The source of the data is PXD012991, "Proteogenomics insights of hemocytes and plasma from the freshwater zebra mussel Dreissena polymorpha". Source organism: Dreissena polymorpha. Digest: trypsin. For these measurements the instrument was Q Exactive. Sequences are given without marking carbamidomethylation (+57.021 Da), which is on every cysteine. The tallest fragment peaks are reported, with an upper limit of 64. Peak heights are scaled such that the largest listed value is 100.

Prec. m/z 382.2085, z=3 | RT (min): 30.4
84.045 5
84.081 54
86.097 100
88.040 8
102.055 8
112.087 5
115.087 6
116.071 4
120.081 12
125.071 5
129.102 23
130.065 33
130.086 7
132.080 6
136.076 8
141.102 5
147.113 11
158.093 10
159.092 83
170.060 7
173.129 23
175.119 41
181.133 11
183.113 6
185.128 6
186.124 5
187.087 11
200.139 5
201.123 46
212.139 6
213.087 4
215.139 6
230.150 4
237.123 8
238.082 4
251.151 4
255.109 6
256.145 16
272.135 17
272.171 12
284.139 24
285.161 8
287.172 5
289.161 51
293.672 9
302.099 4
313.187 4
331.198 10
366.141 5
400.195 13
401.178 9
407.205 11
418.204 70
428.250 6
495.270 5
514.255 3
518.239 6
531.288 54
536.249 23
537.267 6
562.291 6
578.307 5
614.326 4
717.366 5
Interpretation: KTTPWLENR, confident
Modifications: none
Elemental formula: C51H81N15O15
Calculated monoisotopic mass: 1143.6037 Da
Share of listed intensity explained: 61%
Protein: F-actin cross-linking protein (DPMN_090261, A0A9D4KXE1)
Residues: 291-299
Measured neutral mass: 1143.604 Da
Marked peaks: 84.05 = E-H2O immonium; 84.08 = K-NH3 immonium; 86.10 = L/I immonium; 102.06 = E immonium; 112.09 = R-NH3 immonium; 158.09 = y1-NH3; 159.09 = W immonium; 175.12 = y1; 212.14 = b2-H2O; 230.15 = b2; 256.15 = internal-PW-CO; 272.14 = y2-NH3; 284.14 = internal-PW; 289.16 = y2; 313.19 = b3-H2O; 331.20 = b3; 400.20 = y3-H2O; 401.18 = y3-NH3; 418.20 = y3; 428.25 = b4; 531.29 = y4; 614.33 = b5; 717.37 = y5